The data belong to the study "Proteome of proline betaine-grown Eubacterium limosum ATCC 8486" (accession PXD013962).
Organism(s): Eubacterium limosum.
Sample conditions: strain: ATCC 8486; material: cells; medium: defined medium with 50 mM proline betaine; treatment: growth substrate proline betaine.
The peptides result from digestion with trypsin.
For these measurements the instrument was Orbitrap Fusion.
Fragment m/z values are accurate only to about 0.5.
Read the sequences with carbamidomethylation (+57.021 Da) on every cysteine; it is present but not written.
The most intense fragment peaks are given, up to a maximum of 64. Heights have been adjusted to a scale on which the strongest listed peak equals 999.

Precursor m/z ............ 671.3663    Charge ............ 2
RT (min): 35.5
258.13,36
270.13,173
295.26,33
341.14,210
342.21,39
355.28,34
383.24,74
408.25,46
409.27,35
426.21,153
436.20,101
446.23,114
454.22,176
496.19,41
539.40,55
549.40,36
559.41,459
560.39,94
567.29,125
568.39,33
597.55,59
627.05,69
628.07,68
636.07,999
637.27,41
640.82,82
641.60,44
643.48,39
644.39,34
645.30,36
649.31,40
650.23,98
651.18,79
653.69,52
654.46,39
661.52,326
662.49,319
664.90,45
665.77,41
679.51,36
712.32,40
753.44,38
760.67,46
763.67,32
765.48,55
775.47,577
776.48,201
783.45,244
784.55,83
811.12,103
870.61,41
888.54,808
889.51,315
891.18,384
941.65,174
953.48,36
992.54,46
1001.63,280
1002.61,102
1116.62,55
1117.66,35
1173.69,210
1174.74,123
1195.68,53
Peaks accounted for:
y4 446.23
y5 559.41
y7 775.47
y8 888.54
y9 1001.63
y10 1116.62
y11 1173.69
y12 2+ 636.07
b4 341.14
b5 454.22
b6 567.29
b8 783.45
b10 953.48
b12 1195.68
y2-H2O 258.13
y8-H2O 870.61
b5-H2O 436.20
b6-H2O 549.40
b8-H2O 765.48
a5 426.21
a6 539.40
y5 iso1 560.39
b6 iso1 568.39
y7 iso1 776.48
b8 iso1 784.55
y8 iso1 889.51
y9 iso1 1002.61
y10 iso1 1117.66
y11 iso1 1174.74
Putative peptide: APGDILTDLGLEK
Estimated confidence: very high
Mods: none
Formula: C59H100N14O21
Theoretical neutral mass: 1340.7187 Da
Intensity explained: 67%
Cleavages seen: 10 of 12
Residues the ladder does not order: T7-D8, L11-E12